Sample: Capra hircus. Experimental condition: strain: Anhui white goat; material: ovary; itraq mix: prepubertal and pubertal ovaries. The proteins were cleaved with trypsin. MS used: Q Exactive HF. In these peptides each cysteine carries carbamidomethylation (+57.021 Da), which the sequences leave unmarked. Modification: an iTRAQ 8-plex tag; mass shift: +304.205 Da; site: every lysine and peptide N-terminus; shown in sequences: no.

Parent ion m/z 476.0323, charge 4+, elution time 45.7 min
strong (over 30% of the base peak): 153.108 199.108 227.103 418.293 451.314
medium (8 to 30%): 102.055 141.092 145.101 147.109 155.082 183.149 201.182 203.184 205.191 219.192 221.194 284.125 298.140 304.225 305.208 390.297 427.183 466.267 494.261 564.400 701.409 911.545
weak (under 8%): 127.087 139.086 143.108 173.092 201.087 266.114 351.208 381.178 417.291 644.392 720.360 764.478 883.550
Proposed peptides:
  LPEGPLPEAELK, 0.99
Molecular formula: C73[13C]14H145N19[15N]2O25 | Monoisotopic mass: 1900.1131 Da | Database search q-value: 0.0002 | Measured neutral mass: 1900.100 Da | Stretches of unproven order: P2-E3, P5-L6, P7-E8, A9-E10
Annotated peaks:
imm E 102.055
PEG-H2O internal 266.114
PEG internal 284.125
PEA internal 298.140
PEGP internal 381.178
a1+ 390.297
b1+ 418.293
PEAE internal 427.183
y1+ 451.314
PEGPL internal 494.261
y2+ 564.400
b3+ 644.392
b4+ 701.409
y4+ 764.478
a6+ 883.550
b6+ 911.545